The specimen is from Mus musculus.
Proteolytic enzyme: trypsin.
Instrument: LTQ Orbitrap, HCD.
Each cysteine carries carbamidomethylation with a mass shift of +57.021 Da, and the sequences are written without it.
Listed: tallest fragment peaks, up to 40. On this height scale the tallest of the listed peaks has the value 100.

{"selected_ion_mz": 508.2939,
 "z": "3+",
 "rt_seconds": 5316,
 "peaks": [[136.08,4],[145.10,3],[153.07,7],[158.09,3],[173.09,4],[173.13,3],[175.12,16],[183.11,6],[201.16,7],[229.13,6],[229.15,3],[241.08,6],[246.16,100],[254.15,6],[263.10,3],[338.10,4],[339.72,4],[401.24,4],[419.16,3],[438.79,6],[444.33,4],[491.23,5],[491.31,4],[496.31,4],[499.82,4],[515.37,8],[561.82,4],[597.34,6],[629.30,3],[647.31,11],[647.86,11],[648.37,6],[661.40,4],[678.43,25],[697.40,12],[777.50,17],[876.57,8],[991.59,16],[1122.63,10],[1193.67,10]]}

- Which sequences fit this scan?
  [Dimethyl]-TVTAMDVVYALK[Dimethyl]R - 0.90

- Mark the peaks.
  * 175.12 = y1+
* 444.33 = y3+
* 515.37 = y4+
* 678.43 = y5+
* 339.72 = y5++
* 777.50 = y6+
* 876.57 = y7+
* 438.79 = y7++
* 991.59 = y8+
* 1122.63 = y9+
* 561.82 = y9++
* 1193.67 = y10+
* 597.34 = y10++
* 647.86 = y11++
* 697.40 = y12++
* 229.15 = b2+
* 401.24 = b4+
* 647.31 = b6+
* 158.09 = y1-NH3+
* 661.40 = y5-NH3+
* 629.30 = b6-H2O+
* 201.16 = a2+
* 145.10 = internal TA-CO
* 173.09 = internal TA
* 419.16 = internal TAMD
* 136.08 = immonium Y

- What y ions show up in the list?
  y1, y3, y4, y5, y6, y7, y8, y9, y10, y11 and y12.

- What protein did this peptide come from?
  Histone H4 (H4c1, P62806), residues 81 to 93 (other genes whose proteins hold it: 1).